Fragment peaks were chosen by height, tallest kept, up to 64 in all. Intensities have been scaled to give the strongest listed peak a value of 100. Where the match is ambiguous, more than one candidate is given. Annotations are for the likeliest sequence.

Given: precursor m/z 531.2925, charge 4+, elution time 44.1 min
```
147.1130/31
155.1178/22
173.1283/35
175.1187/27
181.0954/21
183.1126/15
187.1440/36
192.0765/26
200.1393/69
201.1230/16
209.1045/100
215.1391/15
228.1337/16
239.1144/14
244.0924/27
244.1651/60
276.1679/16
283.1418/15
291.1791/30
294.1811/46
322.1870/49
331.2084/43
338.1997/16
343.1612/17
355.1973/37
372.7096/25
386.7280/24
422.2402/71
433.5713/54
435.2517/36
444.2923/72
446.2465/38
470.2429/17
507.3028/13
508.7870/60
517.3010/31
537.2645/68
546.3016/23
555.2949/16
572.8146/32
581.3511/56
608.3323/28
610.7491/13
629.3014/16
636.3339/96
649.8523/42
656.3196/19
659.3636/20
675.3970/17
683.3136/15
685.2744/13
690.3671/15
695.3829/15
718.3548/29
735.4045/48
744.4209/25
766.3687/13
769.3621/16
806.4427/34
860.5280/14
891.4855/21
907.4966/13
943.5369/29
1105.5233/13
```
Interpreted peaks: 209.1045 = b2, 636.3339 = y6, 422.2402 = y4, 537.2645 = y5, 508.7870 = b10++, 322.1870 = b3, 735.4045 = y7, 294.1811 = y2, 649.8523 = b13-H2O++, 435.2517 = b9++, 806.4427 = y8, 572.8146 = b11++, 147.1130 = y1, 608.3323 = b12++, 244.0924 = int. DGA, 386.7280 = b8++, 343.1612 = int. VDGA, 470.2429 = int. PPFQ, 675.3970 = b7, 276.1679 = y2-H2O, 338.1997 = b7++, 183.1126 = y3++, 507.3028 = b5, 907.4966 = y9
Interpretation: AHIGKPAPPFQATAVVDGAFK
Chance of being right: 0.99
PTMs: none; Elemental formula: C99H152N26O26; Monoisotopic mass: 2121.1371 Da; Precursor error: +1.8 ppm; Backbone bonds with an ion: 17 of 20; From protein: Peroxiredoxin-2 (PRDX2, A0A8C0NTH2); Position in protein: 42-62; Organism: Canis lupus; Neutral mass: 2121.141 Da

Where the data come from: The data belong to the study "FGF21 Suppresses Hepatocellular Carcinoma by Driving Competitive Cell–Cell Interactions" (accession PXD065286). Sample organism: Canis lupus familiaris. The sample: strain: MDCK; material: cells; genotype: FLAG-tagged ASK1 stable expression with tetracycline-inducible Scrib shRNA; extract: biotin switch, anti-FLAG immunoprecipitation of ASK1, trypsin digest. The proteins underwent trypsin digestion. These spectra were measured on Q Exactive.